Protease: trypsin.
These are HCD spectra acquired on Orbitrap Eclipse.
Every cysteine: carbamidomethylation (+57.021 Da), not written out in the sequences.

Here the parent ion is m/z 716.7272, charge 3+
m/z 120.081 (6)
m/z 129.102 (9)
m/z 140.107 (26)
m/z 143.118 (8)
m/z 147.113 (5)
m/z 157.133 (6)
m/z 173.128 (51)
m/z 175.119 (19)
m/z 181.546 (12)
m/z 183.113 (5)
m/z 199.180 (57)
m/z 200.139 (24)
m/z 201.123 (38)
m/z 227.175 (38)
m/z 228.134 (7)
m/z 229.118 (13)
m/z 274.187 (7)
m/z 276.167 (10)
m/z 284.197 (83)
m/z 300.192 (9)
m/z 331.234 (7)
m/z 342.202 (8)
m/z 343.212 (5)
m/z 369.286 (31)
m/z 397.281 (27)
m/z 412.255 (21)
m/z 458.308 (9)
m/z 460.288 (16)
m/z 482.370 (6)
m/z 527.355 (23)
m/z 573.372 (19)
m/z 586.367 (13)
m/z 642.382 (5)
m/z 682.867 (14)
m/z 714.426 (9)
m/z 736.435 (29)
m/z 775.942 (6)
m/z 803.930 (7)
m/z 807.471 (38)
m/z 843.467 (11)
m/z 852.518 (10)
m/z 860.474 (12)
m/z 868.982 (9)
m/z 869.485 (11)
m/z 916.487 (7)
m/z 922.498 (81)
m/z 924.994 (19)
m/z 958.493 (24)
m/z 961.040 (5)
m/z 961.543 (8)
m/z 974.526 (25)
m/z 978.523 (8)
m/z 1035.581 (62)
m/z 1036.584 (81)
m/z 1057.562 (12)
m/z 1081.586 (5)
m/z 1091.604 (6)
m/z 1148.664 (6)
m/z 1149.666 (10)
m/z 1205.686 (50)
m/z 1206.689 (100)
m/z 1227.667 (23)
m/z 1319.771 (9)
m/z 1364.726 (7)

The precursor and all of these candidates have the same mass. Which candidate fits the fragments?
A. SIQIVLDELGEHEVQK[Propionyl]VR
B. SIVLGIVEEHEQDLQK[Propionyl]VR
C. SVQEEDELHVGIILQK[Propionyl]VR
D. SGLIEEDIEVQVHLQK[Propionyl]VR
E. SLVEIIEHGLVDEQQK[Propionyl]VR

E, sequence SLVEIIEHGLVDEQQK[Propionyl]VR. The number of matched b and y ions is 6 for A, 8 for B, 4 for C, 4 for D and 19 for E.

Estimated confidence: strong
Explained peaks: 173.13 = a2, 201.12 = b2, 974.53 = y16²⁺, 958.49 = y7, 1227.67 = y10, 412.26 = int QK[Propionyl]V, 175.12 = y1, 924.99 = y15²⁺, 682.87 = y11²⁺, 586.37 = y4, 860.47 = y14²⁺, 1057.56 = y8, 843.47 = y6, 458.31 = y3, 300.19 = b3, 714.43 = y5, 978.52 = b9, 342.20 = int LVE, 916.49 = y15-NH3²⁺, 1364.73 = y11, 803.93 = y13²⁺, 274.19 = y2, 1091.60 = b10, 183.11 = b2-H2O